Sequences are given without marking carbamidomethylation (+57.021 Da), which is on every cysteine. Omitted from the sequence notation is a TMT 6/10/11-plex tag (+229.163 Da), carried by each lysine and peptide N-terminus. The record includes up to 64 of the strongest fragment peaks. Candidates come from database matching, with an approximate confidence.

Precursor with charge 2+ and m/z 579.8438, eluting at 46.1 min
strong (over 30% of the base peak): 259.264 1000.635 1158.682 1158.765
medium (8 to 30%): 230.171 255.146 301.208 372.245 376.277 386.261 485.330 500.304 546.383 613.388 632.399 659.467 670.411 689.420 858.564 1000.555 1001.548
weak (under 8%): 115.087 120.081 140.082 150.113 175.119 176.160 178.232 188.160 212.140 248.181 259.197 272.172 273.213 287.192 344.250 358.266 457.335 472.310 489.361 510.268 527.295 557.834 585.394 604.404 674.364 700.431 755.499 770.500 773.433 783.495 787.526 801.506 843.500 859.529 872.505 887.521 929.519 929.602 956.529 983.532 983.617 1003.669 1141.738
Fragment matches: y(1) +R 175.119; y(2) +P 272.172; y(5) +GPT 527.295; y(6) +F 674.364; y(7) +V 773.433; y(8) +V 872.505; b(1) +G 287.192; b(2) +V 386.261; b(3) +V 485.330; b(4) +F 632.399; b(5) +G 689.420; b(7) +PT 887.521; y(2)-NH3 255.146; y(5)-NH3 510.268; a(1) 259.197; a(2) 358.266; a(3) 457.335; a(4) 604.404; a(7) 859.529; p 1158.682; immonium F 120.081; tag ion 230.171
Top candidate: GVVFGPTPR
Estimated confidence: 0.90
Molecular formula: C51[13C]4H88N13[15N]O13
Calculated monoisotopic mass: 1157.6760 Da
Precursor mass error: -2.5 ppm
Explained intensity: 25%
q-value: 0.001
Protein: Large ribosomal subunit protein uL4 (rplD, P42921)
Taxon: Bacillus subtilis
Residues whose order the peaks leave open: P6-T7

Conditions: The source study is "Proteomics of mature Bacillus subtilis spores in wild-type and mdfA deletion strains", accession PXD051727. The biological source of the sample is Bacillus subtilis PY79. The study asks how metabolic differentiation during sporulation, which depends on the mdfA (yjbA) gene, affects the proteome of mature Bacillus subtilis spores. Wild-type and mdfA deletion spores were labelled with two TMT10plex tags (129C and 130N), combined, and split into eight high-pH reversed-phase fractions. The sample: strain: PY79; material: mature spores; extract: high pH reversed-phase peptide fraction; fraction: 7. The enzyme used for digestion was trypsin. Which instrument? Orbitrap Fusion.